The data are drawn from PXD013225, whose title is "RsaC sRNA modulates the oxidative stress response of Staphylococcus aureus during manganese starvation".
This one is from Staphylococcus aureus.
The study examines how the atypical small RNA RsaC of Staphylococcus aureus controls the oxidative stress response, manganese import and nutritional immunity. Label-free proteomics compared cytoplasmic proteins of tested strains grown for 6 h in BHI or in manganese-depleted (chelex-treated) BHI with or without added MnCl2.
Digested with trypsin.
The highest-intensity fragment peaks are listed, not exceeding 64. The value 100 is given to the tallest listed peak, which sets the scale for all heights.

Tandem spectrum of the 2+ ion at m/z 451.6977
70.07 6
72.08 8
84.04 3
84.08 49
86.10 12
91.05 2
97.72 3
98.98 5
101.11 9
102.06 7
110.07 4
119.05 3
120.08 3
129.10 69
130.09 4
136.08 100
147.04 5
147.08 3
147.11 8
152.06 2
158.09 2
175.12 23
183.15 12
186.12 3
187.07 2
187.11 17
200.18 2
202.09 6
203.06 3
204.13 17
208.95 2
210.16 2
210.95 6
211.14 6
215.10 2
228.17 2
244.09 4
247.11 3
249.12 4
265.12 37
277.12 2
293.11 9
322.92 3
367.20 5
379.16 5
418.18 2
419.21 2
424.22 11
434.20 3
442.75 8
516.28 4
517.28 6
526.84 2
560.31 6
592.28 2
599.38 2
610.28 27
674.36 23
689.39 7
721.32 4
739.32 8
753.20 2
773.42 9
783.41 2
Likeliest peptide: YEGEGYGK
Match confidence: secure
Modifications: none
Elemental formula: C40H55N9O15
Mass error: -1.0 ppm
Explained intensity: 64%
Bonds covered: 6 of 7
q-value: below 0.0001
Source protein: Tryptophan--tRNA ligase (trpS, P67592)
Protein positions: 261-268
Observed mass: 901.381 Da
Ions assigned: 84.04 = imm. E-H2O | 84.08 = imm. K-NH3 | 101.11 = imm. K | 102.06 = imm. E | 129.10 = y1-H2O | 130.09 = y1-NH3 | 136.08 = imm. Y | 147.11 = y1 | 186.12 = y2-H2O | 187.07 = internal-EG | 187.11 = y2-NH3 | 204.13 = y2 | 244.09 = internal-GEG | 265.12 = a2 | 293.11 = b2 | 367.20 = y3 | 424.22 = y4 | 592.28 = y6-H2O | 610.28 = y6 | 721.32 = y7-H2O | 739.32 = y7